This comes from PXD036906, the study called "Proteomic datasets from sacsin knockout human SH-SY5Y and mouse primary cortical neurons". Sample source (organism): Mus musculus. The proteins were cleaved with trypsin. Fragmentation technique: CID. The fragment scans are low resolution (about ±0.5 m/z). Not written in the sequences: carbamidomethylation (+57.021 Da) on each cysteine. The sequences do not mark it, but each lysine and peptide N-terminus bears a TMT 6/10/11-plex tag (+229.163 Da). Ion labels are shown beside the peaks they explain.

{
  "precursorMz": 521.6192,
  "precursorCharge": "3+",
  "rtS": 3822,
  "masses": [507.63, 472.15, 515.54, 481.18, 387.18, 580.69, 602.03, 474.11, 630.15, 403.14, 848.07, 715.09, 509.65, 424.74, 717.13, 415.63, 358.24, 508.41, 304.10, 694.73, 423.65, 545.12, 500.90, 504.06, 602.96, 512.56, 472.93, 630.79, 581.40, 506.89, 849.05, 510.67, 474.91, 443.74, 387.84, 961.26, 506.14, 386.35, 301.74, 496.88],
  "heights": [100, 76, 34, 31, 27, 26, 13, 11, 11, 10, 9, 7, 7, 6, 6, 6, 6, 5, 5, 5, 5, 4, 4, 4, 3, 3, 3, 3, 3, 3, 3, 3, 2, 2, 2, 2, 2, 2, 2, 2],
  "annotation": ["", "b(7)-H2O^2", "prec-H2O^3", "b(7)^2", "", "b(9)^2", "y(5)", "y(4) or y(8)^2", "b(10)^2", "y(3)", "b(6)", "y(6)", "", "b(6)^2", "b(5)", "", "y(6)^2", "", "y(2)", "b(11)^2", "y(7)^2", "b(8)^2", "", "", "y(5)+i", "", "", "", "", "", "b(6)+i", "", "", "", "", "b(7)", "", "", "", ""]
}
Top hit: ITDGTMLQAVER 0.99
PTMs: only the fixed ones | Calculated mass: 1561.8337 Da | Mass error: +1.3 ppm | Share of listed intensity explained: 60% | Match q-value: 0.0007 | Protein: Coatomer subunit gamma-2 (Copg2, Q9QXK3) | Protein positions: 131-142 | Species: Mus musculus | Precursor neutral mass: 1561.836 Da